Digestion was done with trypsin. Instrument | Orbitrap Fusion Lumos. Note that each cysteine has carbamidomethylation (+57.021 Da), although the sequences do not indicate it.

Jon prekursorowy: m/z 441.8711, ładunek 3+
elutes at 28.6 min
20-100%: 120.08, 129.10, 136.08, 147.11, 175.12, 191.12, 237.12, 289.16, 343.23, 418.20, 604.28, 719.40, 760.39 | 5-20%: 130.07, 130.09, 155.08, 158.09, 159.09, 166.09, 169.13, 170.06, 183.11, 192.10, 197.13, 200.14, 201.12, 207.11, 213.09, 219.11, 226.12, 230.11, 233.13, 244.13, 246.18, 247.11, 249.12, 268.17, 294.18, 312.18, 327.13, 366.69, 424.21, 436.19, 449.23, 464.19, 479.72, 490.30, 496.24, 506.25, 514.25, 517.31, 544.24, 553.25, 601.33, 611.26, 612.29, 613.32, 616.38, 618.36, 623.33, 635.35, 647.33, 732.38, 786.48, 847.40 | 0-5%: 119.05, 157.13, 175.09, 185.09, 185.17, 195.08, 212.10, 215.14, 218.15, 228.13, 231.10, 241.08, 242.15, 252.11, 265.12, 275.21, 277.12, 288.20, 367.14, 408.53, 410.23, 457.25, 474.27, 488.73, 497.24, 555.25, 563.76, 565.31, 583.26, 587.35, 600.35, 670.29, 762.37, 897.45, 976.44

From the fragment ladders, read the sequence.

Given a precursor m/z of 441.8711 and a charge of 3+, the neutral mass equals 1322.591 Da.

y-ion ladder, read starting at the C-terminus, from H2O plus a proton (19.018):
y1 175.12: +156.10 = R
y(n) 289.16: +114.04 = a gap consistent with N, or G + G
y(n) 418.20: +129.04 = E
y(n) 604.28: +186.08 = W
y(n) 732.38: +128.10 = K
y(n) 847.40: +115.02 = D
y(n) 976.44: +129.04 = E
Last y ion to whole peptide (MH+): 347.16 = a gap, left open

Combined: [347.16 Da]EDKWE[114.04 Da]R. These steps give only the mass of each gap.

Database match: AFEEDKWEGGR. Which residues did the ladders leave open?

AFE weighs 347.148, for the gap of 347.16.
GG weighs 114.043, for the gap of 114.04.
The whole peptide comes to 1322.589 Da, against 1322.591 measured.

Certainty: almost certain, 99%
Ions assigned: 120.08 is imm. F | 158.09 is y1-NH3 | 159.09 is imm. W | 175.12 is y1 | 191.12 is a2 | 219.11 is b2 | 289.16 is y3 | 366.69 is y6 2+ | 418.20 is y4 | 424.21 is y7 2+ | 436.19 is prec-NH3 3+ | 479.72 is y8-H2O 2+ | 488.73 is y8 2+ | 544.24 is y9-H2O 2+ | 553.25 is y9 2+ | 604.28 is y5 | 732.38 is y6 | 847.40 is y7 | 976.44 is y8